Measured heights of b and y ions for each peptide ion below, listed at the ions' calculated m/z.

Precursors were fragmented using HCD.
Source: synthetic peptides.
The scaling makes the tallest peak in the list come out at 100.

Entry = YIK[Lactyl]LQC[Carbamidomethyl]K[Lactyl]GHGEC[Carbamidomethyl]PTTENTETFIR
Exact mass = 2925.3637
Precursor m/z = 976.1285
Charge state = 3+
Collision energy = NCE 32
mz 175.119 intensity 38 y1+
mz 277.155 intensity 14 b2+
mz 288.203 intensity 34 y2+
mz 333.184 intensity 12 y5++
mz 435.271 intensity 7 y3+
mz 439.726 intensity 1 b6++
mz 477.271 intensity 100 b3+
mz 536.319 intensity 15 y4+
mz 590.355 intensity 5 b4+
mz 654.825 intensity 13 y11++
mz 665.362 intensity 5 y5+
mz 718.413 intensity 1 b5+
mz 880.452 intensity 13 y7+
mz 1009.495 intensity 31 y8+
mz 1110.543 intensity 22 y9+
mz 1135.582 intensity 2 b8+
mz 1246.557 intensity 3 b20++
mz 1308.643 intensity 54 y11+
mz 1597.716 intensity 7 y13+
mz 1654.738 intensity 2 y14+
mz 1715.788 intensity 4 b13+
END

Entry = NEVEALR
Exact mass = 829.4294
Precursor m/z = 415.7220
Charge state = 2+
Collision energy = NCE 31
mz 175.119 intensity 40 y1+
mz 244.093 intensity 50 b2+
mz 244.645 intensity 1 y4++
mz 288.203 intensity 16 y2+
mz 294.179 intensity 4 y5++
mz 343.161 intensity 9 b3+
mz 359.240 intensity 41 y3+
mz 472.204 intensity 1 b4+
mz 488.283 intensity 97 y4+
mz 543.241 intensity 1 b5+
mz 587.351 intensity 100 y5+
mz 656.325 intensity 1 b6+
mz 716.394 intensity 13 y6+
END

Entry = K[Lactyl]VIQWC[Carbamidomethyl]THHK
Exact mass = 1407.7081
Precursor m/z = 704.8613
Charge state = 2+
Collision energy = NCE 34
mz 147.113 intensity 9 y1+
mz 284.172 intensity 33 y2+
mz 300.192 intensity 100 b2+
mz 413.276 intensity 38 b3+
mz 421.231 intensity 25 y3+
mz 522.278 intensity 16 y4+
mz 541.334 intensity 10 b4+
END

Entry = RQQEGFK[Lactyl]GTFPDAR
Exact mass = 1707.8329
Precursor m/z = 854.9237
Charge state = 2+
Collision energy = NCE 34
mz 175.119 intensity 16 y1+
mz 246.156 intensity 100 y2+
mz 458.236 intensity 3 y4+
mz 542.268 intensity 6 b4+
mz 746.358 intensity 3 b6+
mz 763.373 intensity 3 y7+
mz 946.474 intensity 4 b7+
mz 1104.543 intensity 3 b9+
mz 1167.579 intensity 6 y10+
mz 1251.612 intensity 6 b10+
mz 1463.691 intensity 61 b12+
mz 1552.739 intensity 8 y13+
END

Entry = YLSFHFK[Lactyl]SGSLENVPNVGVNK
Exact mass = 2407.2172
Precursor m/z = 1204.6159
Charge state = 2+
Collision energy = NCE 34
mz 147.113 intensity 10 y1+
mz 261.156 intensity 39 y2+
mz 277.155 intensity 7 b2+
mz 360.224 intensity 6 y3+
mz 364.187 intensity 9 b3+
mz 417.246 intensity 44 y4+
mz 516.314 intensity 14 y5+
mz 630.357 intensity 11 y6+
mz 648.314 intensity 28 b5+
mz 727.410 intensity 100 y7+
mz 795.382 intensity 24 b6+
mz 826.478 intensity 14 y8+
mz 940.521 intensity 7 y9+
mz 995.499 intensity 17 b7+
mz 996.497 intensity 22 b17++
mz 1082.531 intensity 8 b8+
mz 1139.552 intensity 10 b9+
mz 1582.754 intensity 10 b13+
mz 1681.822 intensity 12 b14+
END

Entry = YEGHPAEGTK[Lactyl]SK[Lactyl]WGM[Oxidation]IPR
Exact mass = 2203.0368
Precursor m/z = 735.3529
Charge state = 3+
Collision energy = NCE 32
mz 175.119 intensity 45 y1+
mz 272.172 intensity 86 y2+
mz 293.113 intensity 3 b2+
mz 328.145 intensity 14 b6++
mz 385.256 intensity 9 y3+
mz 487.194 intensity 28 b4+
mz 488.258 intensity 13 y7++
mz 531.774 intensity 4 y8++
mz 532.291 intensity 8 y4+
mz 571.759 intensity 1 b10++
mz 584.246 intensity 1 b5+
mz 589.313 intensity 100 y5+
mz 631.832 intensity 27 y9++
mz 682.356 intensity 6 y10++
mz 710.866 intensity 3 y11++
mz 775.388 intensity 81 y12++
mz 775.392 intensity 81 y6+
mz 784.326 intensity 11 b7+
mz 808.373 intensity 6 b13++
mz 841.348 intensity 6 b8+
mz 859.433 intensity 5 y14++
mz 910.401 intensity 10 b15++
mz 942.395 intensity 12 b9+
mz 975.508 intensity 16 y7+
mz 1062.540 intensity 19 y8+
mz 1142.511 intensity 15 b10+
mz 1229.543 intensity 26 b11+
mz 1262.656 intensity 10 y9+
mz 1429.659 intensity 1 b12+
mz 1620.805 intensity 1 y13+
END

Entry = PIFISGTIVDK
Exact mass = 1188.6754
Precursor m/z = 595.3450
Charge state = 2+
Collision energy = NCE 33
mz 147.113 intensity 18 y1+
mz 211.144 intensity 70 b2+
mz 262.140 intensity 17 y2+
mz 358.213 intensity 37 b3+
mz 361.208 intensity 21 y3+
mz 471.297 intensity 5 b4+
mz 474.292 intensity 9 y4+
mz 558.329 intensity 2 b5+
mz 575.340 intensity 4 y5+
mz 615.350 intensity 2 b6+
mz 632.361 intensity 15 y6+
mz 716.398 intensity 2 b7+
mz 719.393 intensity 55 y7+
mz 832.477 intensity 36 y8+
mz 979.546 intensity 100 y9+
mz 1092.630 intensity 16 y10+
END

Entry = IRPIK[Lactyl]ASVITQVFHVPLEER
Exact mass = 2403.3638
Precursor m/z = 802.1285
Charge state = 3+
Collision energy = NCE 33
mz 175.119 intensity 13 y1+
mz 270.192 intensity 6 b2+
mz 304.162 intensity 25 y2+
mz 340.726 intensity 4 b5++
mz 376.245 intensity 3 b6++
mz 419.761 intensity 5 b7++
mz 433.204 intensity 2 y3+
mz 440.238 intensity 10 y7++
mz 469.295 intensity 8 b8++
mz 480.329 intensity 2 b4+
mz 513.772 intensity 7 y8++
mz 525.837 intensity 6 b9++
mz 546.288 intensity 1 y4+
mz 563.306 intensity 3 y9++
mz 576.361 intensity 12 b10++
mz 627.336 intensity 3 y10++
mz 640.390 intensity 9 b11++
mz 643.341 intensity 100 y5+
mz 677.859 intensity 4 y11++
mz 680.445 intensity 5 b5+
mz 689.924 intensity 8 b12++
mz 734.401 intensity 1 y12++
mz 742.409 intensity 38 y6+
mz 751.482 intensity 6 b6+
mz 763.459 intensity 2 b13++
mz 831.988 intensity 19 b14++
mz 838.515 intensity 10 b7+
mz 879.468 intensity 44 y7+
mz 881.522 intensity 8 b15++
mz 937.583 intensity 30 b8+
mz 1026.537 intensity 46 y8+
mz 1050.667 intensity 20 b9+
mz 1051.112 intensity 4 b18++
mz 1068.097 intensity 3 y18++
mz 1115.633 intensity 2 b19++
mz 1125.605 intensity 16 y9+
mz 1151.715 intensity 9 b10+
mz 1253.664 intensity 7 y10+
mz 1279.773 intensity 15 b11+
mz 1354.711 intensity 11 y11+
mz 1378.842 intensity 15 b12+
mz 1467.795 intensity 3 y12+
mz 1525.910 intensity 23 b13+
END

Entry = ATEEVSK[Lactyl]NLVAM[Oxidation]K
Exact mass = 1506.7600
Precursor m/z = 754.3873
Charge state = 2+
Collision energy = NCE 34
mz 147.113 intensity 100 y1+
mz 173.092 intensity 31 b2+
mz 294.148 intensity 41 y2+
mz 365.185 intensity 93 y3+
mz 431.177 intensity 28 b4+
mz 464.254 intensity 44 y4+
mz 577.338 intensity 22 y5+
mz 691.381 intensity 28 y6+
mz 891.497 intensity 25 y7+
mz 978.529 intensity 78 y8+
mz 1077.597 intensity 29 y9+
END

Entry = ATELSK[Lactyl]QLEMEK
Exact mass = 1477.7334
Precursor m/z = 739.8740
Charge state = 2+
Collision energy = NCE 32
mz 147.113 intensity 52 y1+
mz 173.092 intensity 72 b2+
mz 276.155 intensity 23 y2+
mz 302.135 intensity 85 b3+
mz 407.196 intensity 73 y3+
mz 415.219 intensity 23 b4+
mz 502.251 intensity 30 b5+
mz 532.768 intensity 17 y8++
mz 536.238 intensity 71 y4+
mz 589.310 intensity 19 y9++
mz 649.323 intensity 36 y5+
mz 777.381 intensity 44 y6+
mz 830.425 intensity 3 b7+
mz 943.509 intensity 13 b8+
mz 977.497 intensity 68 y7+
mz 1064.529 intensity 100 y8+
mz 1177.613 intensity 60 y9+
mz 1203.593 intensity 1 b10+
mz 1306.656 intensity 18 y10+
END

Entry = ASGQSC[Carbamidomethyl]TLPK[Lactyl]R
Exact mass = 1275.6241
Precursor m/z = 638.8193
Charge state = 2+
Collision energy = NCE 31
mz 159.076 intensity 35 b2+
mz 175.119 intensity 34 y1+
mz 216.098 intensity 6 b3+
mz 344.156 intensity 20 b4+
mz 375.235 intensity 5 y2+
mz 423.729 intensity 5 y6++
mz 431.188 intensity 4 b5+
mz 467.245 intensity 1 y7++
mz 472.288 intensity 100 y3+
mz 551.763 intensity 1 b10++
mz 585.372 intensity 23 y4+
mz 686.420 intensity 39 y5+
mz 805.351 intensity 1 b8+
mz 1102.520 intensity 3 b10+
mz 1118.562 intensity 4 y9+
END

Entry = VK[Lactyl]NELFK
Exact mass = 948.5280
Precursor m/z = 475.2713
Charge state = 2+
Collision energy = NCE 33
mz 147.113 intensity 51 y1+
mz 294.181 intensity 54 y2+
mz 300.192 intensity 38 b2+
mz 407.265 intensity 25 y3+
mz 414.235 intensity 8 b3+
mz 425.737 intensity 8 y6++
mz 536.308 intensity 15 y4+
mz 543.277 intensity 24 b4+
mz 650.351 intensity 78 y5+
mz 850.467 intensity 100 y6+
END

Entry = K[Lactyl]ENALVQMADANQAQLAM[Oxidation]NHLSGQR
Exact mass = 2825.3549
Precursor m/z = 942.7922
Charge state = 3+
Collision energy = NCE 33
mz 175.119 intensity 54 y1+
mz 303.178 intensity 13 y2+
mz 330.166 intensity 75 b2+
mz 360.199 intensity 22 y3+
mz 444.209 intensity 65 b3+
mz 447.231 intensity 71 y4+
mz 515.246 intensity 100 b4+
mz 515.248 intensity 100 y9++
mz 560.315 intensity 35 y5+
mz 628.330 intensity 36 b5+
mz 697.374 intensity 24 y6+
mz 727.398 intensity 11 b6+
mz 792.389 intensity 8 y14++
mz 811.417 intensity 32 y7+
mz 827.908 intensity 8 y15++
mz 855.457 intensity 36 b7+
mz 885.421 intensity 14 y16++
mz 920.940 intensity 24 y17++
mz 958.452 intensity 27 y8+
mz 986.460 intensity 16 y18++
mz 1029.489 intensity 43 y9+
mz 1050.489 intensity 15 y19++
mz 1100.023 intensity 18 y20++
mz 1142.573 intensity 33 y10+
mz 1270.632 intensity 38 y11+
mz 1341.669 intensity 31 y12+
mz 1469.728 intensity 8 y13+
mz 1583.771 intensity 14 y14+
mz 1654.808 intensity 9 y15+
END

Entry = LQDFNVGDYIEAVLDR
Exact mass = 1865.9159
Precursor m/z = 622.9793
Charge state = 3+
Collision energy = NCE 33
mz 175.119 intensity 53 y1+
mz 242.150 intensity 18 b2+
mz 290.146 intensity 17 y2+
mz 357.177 intensity 9 b3+
mz 403.230 intensity 25 y3+
mz 502.298 intensity 29 y4+
mz 504.245 intensity 6 b4+
mz 573.336 intensity 45 y5+
mz 618.288 intensity 14 b5+
mz 702.378 intensity 100 y6+
mz 717.357 intensity 8 b6+
mz 815.462 intensity 19 y7+
mz 889.405 intensity 16 b8+
mz 978.525 intensity 10 y8+
mz 1052.468 intensity 7 b9+
mz 1150.574 intensity 14 y10+
END